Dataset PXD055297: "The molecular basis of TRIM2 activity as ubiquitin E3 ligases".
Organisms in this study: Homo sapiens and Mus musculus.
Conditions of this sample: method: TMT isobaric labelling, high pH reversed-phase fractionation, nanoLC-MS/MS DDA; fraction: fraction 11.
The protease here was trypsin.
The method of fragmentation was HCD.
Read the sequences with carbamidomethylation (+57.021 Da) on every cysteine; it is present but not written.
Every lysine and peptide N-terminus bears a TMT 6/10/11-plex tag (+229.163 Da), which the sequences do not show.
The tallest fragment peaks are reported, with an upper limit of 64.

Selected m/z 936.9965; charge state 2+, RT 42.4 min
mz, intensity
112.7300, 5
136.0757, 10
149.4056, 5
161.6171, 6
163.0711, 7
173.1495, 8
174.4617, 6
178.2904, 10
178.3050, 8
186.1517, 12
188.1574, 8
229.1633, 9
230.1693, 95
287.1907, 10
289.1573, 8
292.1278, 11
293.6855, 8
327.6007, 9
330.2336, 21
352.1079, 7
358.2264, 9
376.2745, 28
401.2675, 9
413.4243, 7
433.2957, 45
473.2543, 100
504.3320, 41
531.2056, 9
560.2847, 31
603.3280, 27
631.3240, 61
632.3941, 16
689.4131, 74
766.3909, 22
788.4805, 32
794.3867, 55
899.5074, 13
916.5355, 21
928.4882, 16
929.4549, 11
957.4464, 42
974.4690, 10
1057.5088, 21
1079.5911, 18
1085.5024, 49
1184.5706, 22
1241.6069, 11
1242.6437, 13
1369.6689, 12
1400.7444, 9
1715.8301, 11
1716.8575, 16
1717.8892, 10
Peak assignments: 376.27 is y1 +K | 433.30 is y2 +G | 504.33 is y3 +A | 632.39 is y4 +Q | 689.41 is y5 +G | 788.48 is y6 +V | 916.54 is y7 +Q | 1079.59 is y8 +Y | 1400.74 is y11 +SAY | 287.19 is b1 +G | 358.23 is b2 +A | 473.25 is b3 +D | 560.28 is b4 +S | 631.32 is b5 +A | 794.39 is b6 +Y | 957.45 is b7 +Y | 1085.50 is b8 +Q | 1184.57 is b9 +V | 1241.61 is b10 +G | 1369.67 is b11 +Q | 899.51 is y7-NH3 | 330.23 is a2 | 603.33 is a5 | 766.39 is a6 | 929.45 is a7 | 1057.51 is a8 | 928.49 is p-NH3++ | 292.13 is int. YQ | 136.08 is imm Y | 230.17 is intact tag
Interpretation: GADSAYYQVGQAGK
Match confidence: confident
PTMs: only the fixed ones
Chemical formula: C77[13C]8H131N19[15N]2O26
Precursor mass error: +0.1 ppm
Intensity explained: 82%
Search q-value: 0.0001
Protein: 1-phosphatidylinositol 3-phosphate 5-kinase (Pikfyve, Q9Z1T6)
Position in protein: 1766-1779
Observed mass: 1871.978 Da